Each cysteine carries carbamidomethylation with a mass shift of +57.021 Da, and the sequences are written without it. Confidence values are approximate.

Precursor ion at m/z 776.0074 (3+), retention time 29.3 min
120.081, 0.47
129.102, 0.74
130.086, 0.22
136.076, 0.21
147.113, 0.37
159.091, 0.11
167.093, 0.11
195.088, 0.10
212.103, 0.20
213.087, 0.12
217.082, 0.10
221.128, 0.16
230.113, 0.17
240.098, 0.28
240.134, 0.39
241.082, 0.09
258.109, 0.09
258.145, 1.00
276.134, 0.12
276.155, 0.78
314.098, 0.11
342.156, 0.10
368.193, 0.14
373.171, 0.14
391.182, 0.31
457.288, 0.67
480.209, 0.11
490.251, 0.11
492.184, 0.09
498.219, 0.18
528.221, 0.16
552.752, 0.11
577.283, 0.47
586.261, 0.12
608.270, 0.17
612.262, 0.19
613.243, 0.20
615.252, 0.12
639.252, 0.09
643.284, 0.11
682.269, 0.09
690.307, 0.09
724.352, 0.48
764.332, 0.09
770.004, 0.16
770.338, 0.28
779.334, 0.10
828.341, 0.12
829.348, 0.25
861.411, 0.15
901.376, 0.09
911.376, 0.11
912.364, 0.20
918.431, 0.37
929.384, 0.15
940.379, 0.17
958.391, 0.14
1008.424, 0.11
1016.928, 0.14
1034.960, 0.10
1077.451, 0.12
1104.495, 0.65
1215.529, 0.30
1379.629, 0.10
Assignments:
| m/z | ion |
|---|---|
| 120.081 | imm F |
| 129.102 | y1-H2O |
| 130.086 | y1-NH3 |
| 147.113 | y1 |
| 167.093 | internal-GH-CO |
| 195.088 | internal-GH |
| 217.082 | internal-SE |
| 230.113 | a2 |
| 240.098 | b2-H2O |
| 241.082 | b2-NH3 |
| 258.109 | b2 |
| 258.145 | y2-H2O |
| 276.134 | internal-FQ |
| 276.155 | y2 |
| 342.156 | internal-GHF |
| 368.193 | b3-H2O |
| 373.171 | y3-H2O |
| 391.182 | y3 |
| 490.251 | y4 |
| 498.219 | b4-NH3 |
| 552.752 | y10^2 |
| 577.283 | y5 |
| 608.270 | y11-NH3^2 |
| 612.262 | b5-H2O |
| 613.243 | b5-NH3 |
| 690.307 | y18^3 |
| 724.352 | y6 |
| 770.004 | parent-H2O^3 |
| 770.338 | parent-NH3^3 |
| 828.341 | b7-H2O |
| 861.411 | y7 |
| 918.431 | y8 |
| 929.384 | b8-H2O |
| 1016.928 | b18-H2O^2 |
| 1034.960 | y18^2 |
| 1104.495 | y10 |
| 1215.529 | y11-NH3 |
| 1379.629 | y12 |
Proposed sequence: QEKEDSETFQGEGHFSVDEK 0.99
Elemental formula: C98H144N26O40
Calculated monoisotopic mass: 2325.0033 Da
Matched intensity: 70%
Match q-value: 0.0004
Neutral mass: 2325.000 Da
Residues the ladder does not order: Q1-E2, K3-T8, F9-Q10, G11-E12

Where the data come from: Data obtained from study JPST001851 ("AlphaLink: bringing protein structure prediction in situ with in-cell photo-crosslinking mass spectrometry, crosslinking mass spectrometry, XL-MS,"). Species sampled: Escherichia coli. Sample conditions: run type: fraction series; strain: K12; material: cells; treatment: photo-leucine labelling and in-cell UV crosslinking; dose: 0.75 mM photo-leucine; time: 22 h growth; medium: M9 minimal medium with 0.2% glucose; extract: membrane fraction, crosslinked peptides enriched by SCX and SEC; fraction: SCX20_SEC10. Proteins were digested with trypsin. The spectra were recorded on Orbitrap Fusion Lumos.